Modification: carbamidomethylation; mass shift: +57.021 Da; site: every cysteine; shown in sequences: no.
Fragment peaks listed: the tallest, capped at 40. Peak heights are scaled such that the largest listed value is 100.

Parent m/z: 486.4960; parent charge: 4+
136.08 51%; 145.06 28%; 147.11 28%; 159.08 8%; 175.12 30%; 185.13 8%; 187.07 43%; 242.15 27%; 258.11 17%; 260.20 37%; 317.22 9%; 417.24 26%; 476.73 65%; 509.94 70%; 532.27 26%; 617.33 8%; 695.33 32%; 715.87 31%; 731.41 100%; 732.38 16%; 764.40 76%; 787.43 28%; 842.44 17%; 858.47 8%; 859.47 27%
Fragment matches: 147.11 y1 +K; 260.20 y2 +L; 617.33 y5 +MPE; 764.40 y13 2+; 509.94 y13 3+; 145.06 b2 +SG
Interpretation: SGEAAPPKMDKVDMPELK (90%)
Modifications: none; Backbone bonds with an ion: 5 of 17; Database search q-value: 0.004; Precursor neutral mass: 1941.955 Da

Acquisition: Sampled organism(s): Pseudomonas putida KT2440. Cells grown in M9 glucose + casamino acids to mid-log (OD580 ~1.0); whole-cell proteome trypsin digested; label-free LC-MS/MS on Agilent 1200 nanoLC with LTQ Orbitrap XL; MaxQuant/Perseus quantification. Recorded for this sample: strain: PaW85 (KT2440 isogenic); material: whole cells; genotype: wild type; medium: M9 glucose + casamino acids; time: mid-log phase. Digest: trypsin. Analysis was carried out on LTQ Orbitrap XL.